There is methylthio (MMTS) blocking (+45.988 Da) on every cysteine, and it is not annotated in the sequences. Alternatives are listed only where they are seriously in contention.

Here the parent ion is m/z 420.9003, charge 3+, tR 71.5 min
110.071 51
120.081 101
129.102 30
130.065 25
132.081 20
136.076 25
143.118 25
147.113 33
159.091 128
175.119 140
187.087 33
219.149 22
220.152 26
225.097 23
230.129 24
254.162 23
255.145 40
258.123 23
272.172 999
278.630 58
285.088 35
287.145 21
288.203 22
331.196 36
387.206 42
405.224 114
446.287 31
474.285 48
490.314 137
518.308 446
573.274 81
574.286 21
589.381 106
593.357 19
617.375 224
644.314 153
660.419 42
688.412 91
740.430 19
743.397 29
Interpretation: RFTLVAWDPR 0.99
Modifications: none | Calculated monoisotopic mass: 1259.6775 Da | Explained intensity: 83% | Bond coverage: 6 of 9 | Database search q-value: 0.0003 | Precursor neutral mass: 1259.679 Da | Order not shown by the fragments: R1-T3, W7-D8
Fragment ions:
120.081: imm F
159.091: imm W
175.119: y(1)
230.129: int. AW-CO
254.162: y(2)-H2O
255.145: y(2)-NH3
258.123: int. AW
272.172: y(2)
278.630: y(4)-NH3++
287.145: y(4)++
405.224: b(3)
490.314: a(4)
518.308: b(4)
573.274: y(4)
589.381: a(5)
617.375: b(5)
644.314: y(5)
660.419: a(6)
688.412: b(6)

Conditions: Species of origin: Rattus norvegicus. Sample details: strain: BXH6 recombinant inbred; material: liver; genotype: Tuft1 nonsense mutant. Digestion enzyme: trypsin. The instrument was Orbitrap Exploris 480, and the fragmentation method was HCD.